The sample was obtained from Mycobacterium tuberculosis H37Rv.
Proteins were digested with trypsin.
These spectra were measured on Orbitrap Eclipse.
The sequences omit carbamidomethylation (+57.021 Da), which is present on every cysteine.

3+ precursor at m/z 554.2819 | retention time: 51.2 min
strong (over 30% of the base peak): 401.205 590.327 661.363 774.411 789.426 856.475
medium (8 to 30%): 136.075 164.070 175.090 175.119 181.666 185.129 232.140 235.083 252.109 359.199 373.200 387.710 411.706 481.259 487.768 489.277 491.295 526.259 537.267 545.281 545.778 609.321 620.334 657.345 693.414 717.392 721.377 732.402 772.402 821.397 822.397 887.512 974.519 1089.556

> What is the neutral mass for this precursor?
1659.824 Da [(m/z − 1.00728) × 3].

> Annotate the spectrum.
y1 +R: 175.119
y4 +TSK: 491.295
y5 +E: 620.334
y6 +P: 717.392
y6++: 359.199
y7 +G: 774.411
y7++: 387.710
y9 +SL: 974.519
y9++: 487.768
y10 +D: 1089.556
y10++: 545.281
y12-NH3++: 657.345
a2: 175.090

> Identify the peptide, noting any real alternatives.
1) MAQQIDSLGPETSKR [99%]
Looks chimeric with: IGHTISYTGAATSVQR/3 at m/z 554.63, with y4 489.277, y5 590.327, y6 661.363, y7 732.402, b7 772.402, y8 789.426